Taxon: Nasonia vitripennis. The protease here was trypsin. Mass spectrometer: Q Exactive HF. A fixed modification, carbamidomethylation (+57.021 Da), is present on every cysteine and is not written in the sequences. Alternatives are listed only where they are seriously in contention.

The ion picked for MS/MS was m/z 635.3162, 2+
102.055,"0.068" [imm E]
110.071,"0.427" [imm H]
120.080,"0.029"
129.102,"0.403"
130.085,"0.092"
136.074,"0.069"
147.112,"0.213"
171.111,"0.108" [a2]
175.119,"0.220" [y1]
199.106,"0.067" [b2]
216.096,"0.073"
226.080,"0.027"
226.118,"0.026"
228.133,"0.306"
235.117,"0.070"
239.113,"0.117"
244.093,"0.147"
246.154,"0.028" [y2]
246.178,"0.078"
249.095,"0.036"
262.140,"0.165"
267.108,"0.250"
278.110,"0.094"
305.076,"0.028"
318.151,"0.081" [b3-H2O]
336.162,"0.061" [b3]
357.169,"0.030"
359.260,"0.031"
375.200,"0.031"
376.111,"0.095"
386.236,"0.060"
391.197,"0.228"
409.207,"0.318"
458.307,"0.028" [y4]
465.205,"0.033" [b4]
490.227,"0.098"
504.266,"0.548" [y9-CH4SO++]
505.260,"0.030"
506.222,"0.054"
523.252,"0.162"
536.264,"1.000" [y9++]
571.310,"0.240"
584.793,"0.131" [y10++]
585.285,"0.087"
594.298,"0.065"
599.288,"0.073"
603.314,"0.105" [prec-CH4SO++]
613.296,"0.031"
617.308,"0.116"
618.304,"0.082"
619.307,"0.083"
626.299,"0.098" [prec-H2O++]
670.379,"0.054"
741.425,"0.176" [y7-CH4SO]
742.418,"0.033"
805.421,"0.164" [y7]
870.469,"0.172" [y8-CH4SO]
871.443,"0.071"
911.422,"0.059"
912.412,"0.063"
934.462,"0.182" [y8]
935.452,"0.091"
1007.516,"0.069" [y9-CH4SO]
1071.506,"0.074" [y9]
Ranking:
1) TPHEAM[Oxidation]ELVAR | 0.99
Formula: C53H88N16O18S
Theoretical neutral mass: 1268.6183 Da
Precursor mass error: -0.4 ppm
Backbone bonds with an ion: 7 of 10
Source protein: Protein kinase domain-containing protein (100117808, A0A7M7M2H8)
Location: 360-370
Residues the ladder does not order: A5-E7, L8-V9